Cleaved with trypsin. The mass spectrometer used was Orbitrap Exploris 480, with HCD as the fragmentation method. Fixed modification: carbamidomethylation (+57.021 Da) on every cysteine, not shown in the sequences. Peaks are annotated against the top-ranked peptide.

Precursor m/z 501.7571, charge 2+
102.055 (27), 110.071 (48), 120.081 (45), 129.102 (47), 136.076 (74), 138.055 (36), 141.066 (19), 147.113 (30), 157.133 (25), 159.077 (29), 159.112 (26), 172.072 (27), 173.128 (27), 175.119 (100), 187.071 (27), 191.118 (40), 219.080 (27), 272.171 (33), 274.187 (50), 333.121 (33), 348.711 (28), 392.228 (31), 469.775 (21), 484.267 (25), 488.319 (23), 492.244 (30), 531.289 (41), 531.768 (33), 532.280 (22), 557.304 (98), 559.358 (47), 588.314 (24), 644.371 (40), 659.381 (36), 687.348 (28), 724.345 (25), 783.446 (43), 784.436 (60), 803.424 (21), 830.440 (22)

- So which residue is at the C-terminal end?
  R (arginine).

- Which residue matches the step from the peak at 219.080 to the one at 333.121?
  The difference is 114.041, which corresponds to asparagine (N), residue mass 114.043.

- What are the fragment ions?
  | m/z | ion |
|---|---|
| 175.119 | y1 |
| 274.187 | y2 |
| 557.304 | y5 |
| 784.436 | y7 |
| 219.080 | b2 |
| 333.121 | b3 |

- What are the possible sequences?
  AM(+15.99)NIPADVR
Conf.: secure, 99%
Not ruled out: nothing close